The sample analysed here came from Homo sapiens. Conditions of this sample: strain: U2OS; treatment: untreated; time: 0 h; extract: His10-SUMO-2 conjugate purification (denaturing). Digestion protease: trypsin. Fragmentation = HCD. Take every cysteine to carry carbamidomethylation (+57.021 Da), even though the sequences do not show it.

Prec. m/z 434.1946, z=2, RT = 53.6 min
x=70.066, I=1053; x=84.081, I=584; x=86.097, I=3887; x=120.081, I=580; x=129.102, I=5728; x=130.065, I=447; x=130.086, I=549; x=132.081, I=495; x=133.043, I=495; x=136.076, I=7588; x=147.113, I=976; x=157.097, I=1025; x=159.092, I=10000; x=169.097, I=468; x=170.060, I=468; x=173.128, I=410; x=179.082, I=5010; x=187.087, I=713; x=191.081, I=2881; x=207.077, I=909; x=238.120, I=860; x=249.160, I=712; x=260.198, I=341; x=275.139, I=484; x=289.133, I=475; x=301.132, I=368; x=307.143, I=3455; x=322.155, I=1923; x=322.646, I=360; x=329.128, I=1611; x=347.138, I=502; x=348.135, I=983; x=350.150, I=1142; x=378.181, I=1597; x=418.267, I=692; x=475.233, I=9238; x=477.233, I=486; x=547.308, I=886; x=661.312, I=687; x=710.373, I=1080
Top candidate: (carb)-YWPACK
Match confidence: very high, 99%
Mods: carbamylation on the N-terminus
Formula: C40H54N10O10S
Precursor error: +0.2 ppm
Bonds covered: 5 of 5
From protein: Zinc finger CCCH domain-containing protein 14 (ZC3H14, Q6PJT7)
Protein positions: 603-608
Species: Homo sapiens
Precursor neutral mass: 866.375 Da
Order taken from the database: none
Peak assignments:
  70.066 imm. P
  84.081 imm. K-NH3
  129.102 y1-H2O
  130.086 y1-NH3
  133.043 imm. C(cam)
  136.076 imm. Y
  147.113 y1
  159.092 imm. W
  169.097 int(PA)
  179.082 a1
  207.077 b1
  238.120 y4^2
  289.133 y2-H2O
  307.143 y2
  322.646 y5-NH3^2
  329.128 int(PAC)
  378.181 y3
  475.233 y4
  661.312 y5